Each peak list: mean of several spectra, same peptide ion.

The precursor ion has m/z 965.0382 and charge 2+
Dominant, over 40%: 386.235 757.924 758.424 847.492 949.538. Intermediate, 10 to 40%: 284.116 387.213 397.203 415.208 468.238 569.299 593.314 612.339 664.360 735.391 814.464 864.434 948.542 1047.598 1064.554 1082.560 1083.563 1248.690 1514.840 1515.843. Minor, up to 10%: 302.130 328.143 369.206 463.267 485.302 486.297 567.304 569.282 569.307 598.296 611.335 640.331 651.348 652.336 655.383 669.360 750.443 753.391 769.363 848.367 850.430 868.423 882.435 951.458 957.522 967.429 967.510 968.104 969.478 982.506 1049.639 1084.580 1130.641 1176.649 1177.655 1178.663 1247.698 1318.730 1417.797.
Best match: EATIPVAAEVTPPPAVPAAK (prob. 0.99)
Modifications: none; Calculated mass: 1928.0619 Da; Bonds covered: 12 of 19; Residues whose order the peaks leave open: E1-T3, P13-A15, P17-K20
Peak identities:
m/z 284.116: b3-18
m/z 302.130: b3
m/z 369.206: y4-17
m/z 386.235: y4
m/z 387.213: a4
m/z 397.203: b4-18
m/z 415.208: b4
m/z 468.238: int PVAAE
m/z 485.302: y5
m/z 567.304: int PVAAEV
m/z 593.314: b6-18
m/z 611.335: b6
m/z 651.348: y14-17^2
m/z 664.360: b7-18
m/z 735.391: b8-18
m/z 750.443: y8
m/z 757.924: y16^2
m/z 758.424: y16^2 M+1
m/z 814.464: y17^2
m/z 847.492: y9
m/z 864.434: b9-18
m/z 882.435: b9
m/z 948.542: y10
m/z 1047.598: y11
m/z 1064.554: b11-18
m/z 1082.560: b11
m/z 1083.563: b11 M+1
m/z 1084.580: b11 M+2
m/z 1176.649: y12
m/z 1177.655: y12 M+1
m/z 1178.663: y12 M+2
m/z 1247.698: y13
m/z 1248.690: y13 M+1
m/z 1318.730: y14
m/z 1417.797: y15
m/z 1514.840: y16
m/z 1515.843: y16 M+1

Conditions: The biological source of the sample is Zea mays. Peptides were fragmented with CID.